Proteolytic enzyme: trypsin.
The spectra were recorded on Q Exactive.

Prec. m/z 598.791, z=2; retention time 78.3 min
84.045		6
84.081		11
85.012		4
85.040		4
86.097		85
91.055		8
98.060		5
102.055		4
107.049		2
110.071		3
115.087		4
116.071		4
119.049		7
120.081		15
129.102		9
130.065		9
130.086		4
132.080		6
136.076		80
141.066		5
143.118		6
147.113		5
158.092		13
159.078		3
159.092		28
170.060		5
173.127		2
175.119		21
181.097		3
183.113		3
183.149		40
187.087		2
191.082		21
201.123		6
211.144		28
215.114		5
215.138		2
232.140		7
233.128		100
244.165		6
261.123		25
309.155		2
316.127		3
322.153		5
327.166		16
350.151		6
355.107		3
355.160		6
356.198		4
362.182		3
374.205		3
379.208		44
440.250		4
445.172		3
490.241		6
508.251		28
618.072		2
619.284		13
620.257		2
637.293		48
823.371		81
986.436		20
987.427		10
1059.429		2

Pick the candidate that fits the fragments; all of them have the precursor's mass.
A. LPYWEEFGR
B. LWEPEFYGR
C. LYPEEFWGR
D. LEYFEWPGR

LPYWEEFGR, choice A. b and y ions matched: 9 for A, 2 for B, 4 for C and 2 for D.

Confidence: 0.99
Labelled peaks:
ion	m/z
E-H2O immonium	84.045
L/I immonium	86.097
E immonium	102.055
F immonium	120.081
Y immonium	136.076
y1-NH3	158.092
W immonium	159.092
y1	175.119
a2	183.149
b2	211.144
y2-NH3	215.114
y2	232.140
int PY-CO	233.128
int PY	261.123
int WE	316.127
int YW-CO	322.153
int YW	350.151
b3-H2O	356.198
y3-NH3	362.182
b3	374.205
y3	379.208
int WEE	445.172
y4-H2O	490.241
y4	508.251
y5-H2O	619.284
y5	637.293
y6	823.371
y7	986.436